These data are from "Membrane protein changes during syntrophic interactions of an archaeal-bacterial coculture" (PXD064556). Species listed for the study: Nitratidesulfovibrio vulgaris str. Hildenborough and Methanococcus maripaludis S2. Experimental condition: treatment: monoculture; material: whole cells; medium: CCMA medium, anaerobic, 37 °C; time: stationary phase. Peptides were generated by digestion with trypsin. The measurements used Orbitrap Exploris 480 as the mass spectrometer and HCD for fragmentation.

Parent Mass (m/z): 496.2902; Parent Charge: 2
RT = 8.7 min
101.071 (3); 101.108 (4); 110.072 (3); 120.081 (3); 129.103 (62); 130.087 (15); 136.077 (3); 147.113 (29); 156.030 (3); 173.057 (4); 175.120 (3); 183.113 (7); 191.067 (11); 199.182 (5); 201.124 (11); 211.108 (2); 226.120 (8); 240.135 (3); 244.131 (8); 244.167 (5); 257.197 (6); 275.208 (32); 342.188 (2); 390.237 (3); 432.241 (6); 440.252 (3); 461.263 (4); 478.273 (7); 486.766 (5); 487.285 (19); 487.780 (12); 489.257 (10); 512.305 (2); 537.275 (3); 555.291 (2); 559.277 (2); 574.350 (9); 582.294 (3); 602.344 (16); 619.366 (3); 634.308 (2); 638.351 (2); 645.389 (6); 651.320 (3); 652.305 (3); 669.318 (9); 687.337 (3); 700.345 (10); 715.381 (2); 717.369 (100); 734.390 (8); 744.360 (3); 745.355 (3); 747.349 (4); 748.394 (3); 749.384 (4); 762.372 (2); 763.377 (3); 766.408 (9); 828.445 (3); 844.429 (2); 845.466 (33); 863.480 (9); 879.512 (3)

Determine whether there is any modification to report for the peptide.
No, nothing to report.

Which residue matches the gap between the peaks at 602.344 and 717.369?
Spacing 115.025 -> aspartate (D), residue mass 115.027.

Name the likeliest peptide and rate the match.
RANFLDKK, probability 0.98

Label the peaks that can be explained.
147.113 → y1
275.208 → y2
390.237 → y3
342.188 → b3
489.257 → b4
602.344 → b5
717.369 → b6
845.466 → b7
129.103 → y1-18
130.087 → y1-17
257.197 → y2-18
700.345 → b6-17
828.445 → b7-17
461.263 → a4
574.350 → a5
487.285 → precursor-18^2+
487.780 → precursor-17^2+
244.131 → internal DK
101.108 → immonium K
120.081 → immonium F

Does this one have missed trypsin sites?
Yes; the enzyme missed 2, after R1 and K7.

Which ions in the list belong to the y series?
y1, y2 and y3.

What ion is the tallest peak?
The signal at m/z 717.369 corresponds to b6, namely the first 6 residues (RANFLD), charge 1+.

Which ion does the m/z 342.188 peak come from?
m/z 342.188 is b3: the first 3 residues (RAN), charge 1+.